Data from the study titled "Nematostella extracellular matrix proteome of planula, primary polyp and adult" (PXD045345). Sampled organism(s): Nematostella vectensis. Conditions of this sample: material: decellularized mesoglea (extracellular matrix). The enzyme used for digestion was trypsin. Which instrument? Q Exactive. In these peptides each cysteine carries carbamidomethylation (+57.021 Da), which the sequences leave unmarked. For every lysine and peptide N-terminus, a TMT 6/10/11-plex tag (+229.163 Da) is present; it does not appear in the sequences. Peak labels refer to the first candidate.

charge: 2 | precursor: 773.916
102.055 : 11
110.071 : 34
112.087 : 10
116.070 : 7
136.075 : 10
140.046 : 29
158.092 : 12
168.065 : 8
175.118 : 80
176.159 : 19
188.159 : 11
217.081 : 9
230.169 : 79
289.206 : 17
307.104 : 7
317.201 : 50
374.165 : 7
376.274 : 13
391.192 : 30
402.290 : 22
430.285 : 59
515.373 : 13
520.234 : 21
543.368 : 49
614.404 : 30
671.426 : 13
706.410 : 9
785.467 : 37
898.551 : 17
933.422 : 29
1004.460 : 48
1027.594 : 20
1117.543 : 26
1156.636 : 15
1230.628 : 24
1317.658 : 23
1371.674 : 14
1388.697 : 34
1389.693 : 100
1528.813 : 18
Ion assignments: 102.06 immonium E | 112.09 immonium R-NH3 | 158.09 y1-NH3 | 175.12 y1 | 217.08 int ES | 230.17 intact tag | 289.21 a1 | 317.20 b1 | 374.17 y3-NH3 | 391.19 y3 | 402.29 a2 | 430.29 b2 | 515.37 a3 | 520.23 y4 | 543.37 b3 | 614.40 b4 | 671.43 b5 | 785.47 b6 | 898.55 b7 | 933.42 y8 | 1004.46 y9 | 1027.59 b8 | 1117.54 y10 | 1156.64 b9 | 1230.63 y11
First choice: SLIAGNLEESER - 0.99
Formula: C62[13C]4H112N17[15N]O24
Source protein: Peptidyl-prolyl cis-trans isomerase (NEMVEDRAFT_v1g166626, A7S5B9)
Protein's organism: Nematostella vectensis
Precursor neutral mass: 1545.817 Da
Order not fixed by the main ion series: S10-E11